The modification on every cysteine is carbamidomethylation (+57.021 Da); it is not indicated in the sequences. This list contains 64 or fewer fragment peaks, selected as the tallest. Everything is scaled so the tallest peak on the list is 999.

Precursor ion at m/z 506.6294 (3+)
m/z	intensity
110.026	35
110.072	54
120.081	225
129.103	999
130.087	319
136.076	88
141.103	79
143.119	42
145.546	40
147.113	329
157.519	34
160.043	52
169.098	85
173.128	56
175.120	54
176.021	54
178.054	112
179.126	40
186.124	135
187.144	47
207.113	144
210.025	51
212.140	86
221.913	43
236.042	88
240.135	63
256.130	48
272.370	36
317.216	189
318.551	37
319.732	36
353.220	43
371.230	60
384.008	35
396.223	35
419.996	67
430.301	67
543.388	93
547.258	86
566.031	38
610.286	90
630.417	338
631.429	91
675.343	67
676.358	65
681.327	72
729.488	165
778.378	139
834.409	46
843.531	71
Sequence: KM(+15.99)AAEKNVSLIGIK (0.99)
Modifications: oxidation on M2; Molecular formula: C66H120N18O20S; Theoretical neutral mass: 1516.8647 Da; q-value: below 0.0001; Protein: Dihydrolipoamide acetyltransferase component of pyruvate dehydrogenase complex (LtaPh_3627200, A0A640KUM4); Protein positions: 156-169; Precursor neutral mass: 1516.866 Da; Stretches of unproven order: K1-E5, G12-I13
Fragment annotation:
129.103: y1-H2O
130.087: y1-NH3
147.113: y1
212.140: b2-CH4SO
317.216: y3
371.230: internal SLIG
430.301: y4
543.388: y5
547.258: b5
630.417: y6
675.343: b6
729.488: y7
843.531: y8

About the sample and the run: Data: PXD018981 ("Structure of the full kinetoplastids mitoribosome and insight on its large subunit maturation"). Species listed for the study: Leishmania tarentolae and Trypanosoma cruzi cruzi. Digested with trypsin. Mass spectrometer used: Q Exactive.